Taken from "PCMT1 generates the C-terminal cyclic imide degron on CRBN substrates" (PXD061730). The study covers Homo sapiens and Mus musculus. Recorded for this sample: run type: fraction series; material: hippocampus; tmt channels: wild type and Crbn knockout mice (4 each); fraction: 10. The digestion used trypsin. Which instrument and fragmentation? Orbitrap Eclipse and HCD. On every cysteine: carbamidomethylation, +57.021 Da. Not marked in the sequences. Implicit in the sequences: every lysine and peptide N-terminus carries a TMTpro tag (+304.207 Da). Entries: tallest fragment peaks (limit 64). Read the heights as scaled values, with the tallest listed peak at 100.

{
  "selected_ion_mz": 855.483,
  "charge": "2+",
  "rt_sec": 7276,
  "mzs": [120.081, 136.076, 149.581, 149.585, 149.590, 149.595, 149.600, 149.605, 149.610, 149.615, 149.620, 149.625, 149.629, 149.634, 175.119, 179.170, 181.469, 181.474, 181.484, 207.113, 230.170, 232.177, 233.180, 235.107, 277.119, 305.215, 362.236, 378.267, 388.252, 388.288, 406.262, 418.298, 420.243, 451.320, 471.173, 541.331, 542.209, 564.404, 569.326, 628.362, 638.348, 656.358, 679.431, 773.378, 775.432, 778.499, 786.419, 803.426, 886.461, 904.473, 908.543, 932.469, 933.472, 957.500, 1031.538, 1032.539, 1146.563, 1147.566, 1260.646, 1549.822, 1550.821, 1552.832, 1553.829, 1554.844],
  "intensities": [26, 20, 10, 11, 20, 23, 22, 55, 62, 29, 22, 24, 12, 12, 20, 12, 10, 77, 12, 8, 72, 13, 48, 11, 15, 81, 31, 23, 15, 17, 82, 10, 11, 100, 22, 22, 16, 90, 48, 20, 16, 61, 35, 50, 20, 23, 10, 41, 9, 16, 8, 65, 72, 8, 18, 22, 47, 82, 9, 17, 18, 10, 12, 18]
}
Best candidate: TYSFEVDLK
ID confidence: almost certain, 99%
PTMs: only the fixed ones | Formula: C67[13C]14H126N12[15N]4O23 | Matched intensity: 49% | Bond coverage: 8 of 8 | Protein's organism: Mus musculus | Measured neutral mass: 1708.951 Da | Stretches of unproven order: none
Ion assignments:
451.320	y1
564.404	y2
679.431	y3
778.499	y4
406.262	b1
569.326	b2
656.358	b3
803.426	b4
932.469	b5
1031.538	b6
1146.563	b7
638.348	b3-H2O
378.267	a1
541.331	a2
628.362	a3
775.432	a4
904.473	a5
120.081	immonium F
136.076	immonium Y
305.215	intact tag
933.472	b5 iso1
1032.539	b6 iso1